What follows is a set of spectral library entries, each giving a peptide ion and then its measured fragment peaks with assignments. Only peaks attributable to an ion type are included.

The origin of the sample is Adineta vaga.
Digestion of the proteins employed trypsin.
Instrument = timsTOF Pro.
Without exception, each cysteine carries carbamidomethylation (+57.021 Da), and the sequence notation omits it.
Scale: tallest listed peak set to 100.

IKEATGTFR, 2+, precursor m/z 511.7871
242.19		4 b2
322.19		1 y2
371.23		5 b3
480.26		5 y4
581.30		15 y5
634.33		4 y6-H2O
652.34		37 y6
763.37		9 y7-H2O
781.38		100 y7
892.46		6 y8-NH3
909.48		32 y8
1022.56		18 precursor
Conf.: firm, 99%